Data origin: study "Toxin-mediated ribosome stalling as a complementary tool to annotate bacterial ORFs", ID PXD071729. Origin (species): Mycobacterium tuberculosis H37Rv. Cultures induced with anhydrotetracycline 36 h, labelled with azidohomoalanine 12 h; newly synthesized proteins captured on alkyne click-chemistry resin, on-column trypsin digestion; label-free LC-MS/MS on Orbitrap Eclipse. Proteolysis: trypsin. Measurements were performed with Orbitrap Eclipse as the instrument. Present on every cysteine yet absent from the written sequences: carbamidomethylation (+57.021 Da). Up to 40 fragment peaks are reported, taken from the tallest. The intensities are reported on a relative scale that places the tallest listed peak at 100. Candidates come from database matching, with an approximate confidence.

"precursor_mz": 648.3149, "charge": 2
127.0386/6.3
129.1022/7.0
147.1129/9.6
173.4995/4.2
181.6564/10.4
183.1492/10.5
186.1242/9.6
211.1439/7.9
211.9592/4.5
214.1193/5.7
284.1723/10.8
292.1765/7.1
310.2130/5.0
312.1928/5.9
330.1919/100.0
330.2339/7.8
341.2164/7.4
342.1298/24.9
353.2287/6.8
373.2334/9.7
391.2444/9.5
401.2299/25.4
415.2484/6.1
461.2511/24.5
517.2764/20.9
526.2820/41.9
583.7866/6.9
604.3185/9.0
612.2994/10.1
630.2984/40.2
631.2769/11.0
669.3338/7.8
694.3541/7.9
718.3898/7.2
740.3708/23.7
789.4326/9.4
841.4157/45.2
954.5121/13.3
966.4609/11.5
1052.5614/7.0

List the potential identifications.
1) (ac)-SDPLTAQEQHK 99%

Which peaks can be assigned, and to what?
ion	m/z
y1-18	129.10
y1	147.11
y2	284.17
int(PLT)	312.19
b3	342.13
y9-18^2	517.28
y9^2	526.28
y5	669.33
y6	740.37
y7	841.42
y8	954.51

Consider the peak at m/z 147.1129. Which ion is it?
The annotation at m/z 147.1129 is y1, which stands for the last residue (K), charge 1+.

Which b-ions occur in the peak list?
b3.